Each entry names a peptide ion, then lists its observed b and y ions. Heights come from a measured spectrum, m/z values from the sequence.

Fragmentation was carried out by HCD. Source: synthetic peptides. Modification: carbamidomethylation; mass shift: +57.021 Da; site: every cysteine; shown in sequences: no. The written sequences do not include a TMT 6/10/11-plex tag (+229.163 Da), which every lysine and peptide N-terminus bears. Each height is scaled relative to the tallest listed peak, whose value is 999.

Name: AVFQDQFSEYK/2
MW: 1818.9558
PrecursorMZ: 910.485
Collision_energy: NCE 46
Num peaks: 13
301.21 999 b1
376.28 200 y1
400.28 569 b2
539.34 180 y2
547.34 200 b3
668.38 40 y3
675.40 80 b4
755.41 80 y4
790.43 260 b5
902.48 30 y5
918.49 70 b6
1030.54 10 y6
1065.56 20 b7

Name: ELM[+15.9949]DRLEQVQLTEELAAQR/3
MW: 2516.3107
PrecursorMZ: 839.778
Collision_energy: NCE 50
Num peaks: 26
175.12 999 y1
303.18 140 y2
359.21 989 b1
374.21 180 y3
445.25 190 y4
445.73 10 b5^2
472.30 460 b2
558.34 350 y5
566.80 40 b7^2
619.33 60 b3
629.34 10 y11^2
630.83 90 b8^2
680.36 30 b9^2
687.38 400 y6
693.37 30 y12^2
734.36 40 b4
744.39 50 b10^2
816.42 140 y7
892.49 30 y15^2
917.47 210 y8
1030.55 150 y9
1158.61 110 y10
1257.68 60 y11
1385.74 50 y12
1514.78 40 y13
1627.86 10 y14

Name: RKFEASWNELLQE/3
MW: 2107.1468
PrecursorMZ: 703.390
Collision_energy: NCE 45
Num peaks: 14
148.06 140 y1
276.12 80 y2
372.27 30 b2^2
386.27 50 b1
445.80 30 b3^2
510.32 230 b4^2
545.84 90 b5^2
589.36 320 b6^2
682.40 210 b7^2
739.42 999 b8^2
803.94 440 b9^2
860.48 30 b10^2
1019.64 10 b4
1177.71 30 b6

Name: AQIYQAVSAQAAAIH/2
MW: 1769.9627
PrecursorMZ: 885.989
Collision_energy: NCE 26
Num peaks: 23
156.08 999 y1
269.16 290 y2
301.21 60 b1
340.20 160 y3
411.24 80 y4
429.27 40 b2
482.27 80 y5
542.35 70 b3
610.33 40 y6
681.37 450 y7
705.41 60 b4
768.40 60 y8
833.47 150 b5
904.51 170 b6
1003.58 350 b7
1090.61 100 b8
1161.65 70 b9
1229.63 60 y12
1289.71 120 b10
1360.74 110 b11
1431.78 120 b12
1502.82 240 b13
1615.90 180 b14

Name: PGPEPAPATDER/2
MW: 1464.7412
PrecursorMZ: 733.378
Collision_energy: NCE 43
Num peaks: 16
175.12 649 y1
304.16 999 y2
327.22 20 b1
384.24 260 b2
419.19 30 y3
481.30 20 b3
520.24 20 y4
591.27 20 y5
610.34 300 b4
688.33 90 y6
707.39 70 b5
759.36 20 y7
778.43 110 b6
856.42 190 y8
1082.51 20 y10
1139.53 20 y11

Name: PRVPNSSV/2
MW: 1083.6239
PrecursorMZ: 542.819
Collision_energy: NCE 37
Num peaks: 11
118.09 270 y1
205.12 650 y2
340.23 143 b4^2
397.25 491 b5^2
440.76 380 b6^2
483.32 270 b2
484.28 999 b7^2
503.25 380 y5
582.39 190 b3
793.49 254 b5
880.52 159 b6

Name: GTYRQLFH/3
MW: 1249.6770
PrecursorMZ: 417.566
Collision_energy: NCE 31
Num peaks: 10
156.08 999 y1
303.15 100 y2
354.21 300 b4^2
388.24 170 b2
418.23 669 b5^2
474.78 529 b6^2
548.31 500 b7^2
551.30 110 b3
707.40 50 b4
948.55 80 b6

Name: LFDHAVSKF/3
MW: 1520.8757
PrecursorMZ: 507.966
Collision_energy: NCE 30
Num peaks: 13
371.71 999 b4^2
407.23 619 b5^2
456.76 100 b6^2
459.27 60 y6^2
490.32 20 b2
500.28 50 b7^2
523.34 120 y2
605.35 370 b3
610.38 549 y3
709.44 440 y4
742.41 60 b4
780.48 180 y5
813.45 30 b5

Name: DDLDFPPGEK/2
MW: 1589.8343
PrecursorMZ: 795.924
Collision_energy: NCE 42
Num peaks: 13
345.20 290 b1
376.28 400 y1
378.73 20 y5^2
460.22 789 b2
505.32 60 y2
562.34 120 y3
573.31 130 b3
659.39 440 y4
688.34 999 b4
756.45 380 y5
835.40 110 b5
903.51 60 y6
932.46 80 b6

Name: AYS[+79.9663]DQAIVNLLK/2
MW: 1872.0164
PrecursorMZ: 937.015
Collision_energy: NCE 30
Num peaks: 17
301.21 330 b1
376.28 999 y1
464.27 270 b2
489.36 320 y2
602.44 140 y3
716.49 380 y4
746.30 320 b4
815.56 400 y5
874.35 110 b5
945.39 150 b6
999.68 280 y7
1058.48 130 b7
1127.73 450 y8
1157.54 100 b8
1242.76 290 y9
1384.67 100 b10
1497.76 100 b11

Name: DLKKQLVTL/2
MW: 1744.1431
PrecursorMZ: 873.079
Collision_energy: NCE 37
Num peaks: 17
233.15 40 y2
345.20 190 b1
458.28 80 b2
586.90 190 b4^2
644.44 50 y7^2
650.93 749 b5^2
700.98 440 y8^2
707.47 999 b6^2
757.01 839 b7^2
807.53 280 b8^2
815.54 100 b3
930.62 70 y6
1172.80 30 b4
1287.88 30 y7
1300.86 20 b5
1400.96 50 y8
1413.94 20 b6